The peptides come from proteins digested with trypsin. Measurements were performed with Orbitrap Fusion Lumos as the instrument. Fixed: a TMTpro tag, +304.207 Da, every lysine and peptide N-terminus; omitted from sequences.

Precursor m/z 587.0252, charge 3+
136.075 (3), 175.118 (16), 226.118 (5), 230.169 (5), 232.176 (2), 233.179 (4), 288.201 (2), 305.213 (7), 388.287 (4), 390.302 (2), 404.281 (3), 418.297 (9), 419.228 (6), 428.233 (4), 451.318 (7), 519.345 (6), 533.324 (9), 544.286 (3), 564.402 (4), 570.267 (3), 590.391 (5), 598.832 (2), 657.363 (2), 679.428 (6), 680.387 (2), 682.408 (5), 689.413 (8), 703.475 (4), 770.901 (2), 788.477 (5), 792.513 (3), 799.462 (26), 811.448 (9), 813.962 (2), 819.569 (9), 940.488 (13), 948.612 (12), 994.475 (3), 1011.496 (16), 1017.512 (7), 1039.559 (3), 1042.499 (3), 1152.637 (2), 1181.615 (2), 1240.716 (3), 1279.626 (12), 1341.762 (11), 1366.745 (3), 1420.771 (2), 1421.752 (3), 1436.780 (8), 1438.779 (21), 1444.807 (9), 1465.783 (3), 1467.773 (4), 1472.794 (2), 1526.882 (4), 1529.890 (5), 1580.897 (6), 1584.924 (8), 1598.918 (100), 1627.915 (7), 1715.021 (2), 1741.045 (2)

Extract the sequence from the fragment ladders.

In neutral form, the 3+ precursor at m/z 587.0252 has a mass of 1758.054 Da.

For the y series, read from the C-terminus and start from water plus a proton (19.018):
y1 175.118: +156.100 = R
y(n) 819.569: +644.451 = an unassigned stretch
y(n) 948.612: +129.043 = E
y(n) 1240.716: +292.104 = possibly E + Y
y(n) 1341.762: +101.046 = T
Delta mass, final y ion to intact peptide (MH+): 417.30 = L/I with the terminal +304.21

b fragments, read from the N-terminus, starting with one proton (1.007):
b1 418.297: +417.290 = L/I with the terminal +304.21
b2 519.345: +101.048 = T
b3 682.408: +163.063 = Y
b4 811.448: +129.040 = E
b5 940.488: +129.040 = E
b6 1039.559: +99.071 = V
b7 1152.637: +113.078 = L/I
Final b -> MH+ less water: 588.41 = possibly K(+304.21) + R

Given the precursor mass, the b ion at 1152.637 and the y ion at 175.118 break bonds that are 432.31 apart: K(+304.21)

matched_peptide = LTYEEVLKR; calculated_mass = 1758.054 Da. Telling L from I takes more than these masses.

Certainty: secure
Assignments: 136.075 is Imm-Y | 175.118 is y1 | 305.213 is cleaved tag | 390.302 is a1 | 418.297 is b1 | 519.345 is b2 | 590.391 is y2-NH3 | 682.408 is b3 | 703.475 is y3-NH3 | 811.448 is b4 | 819.569 is y4 | 940.488 is b5 | 948.612 is y5 | 1039.559 is b6 | 1152.637 is b7 | 1240.716 is y7 | 1341.762 is y8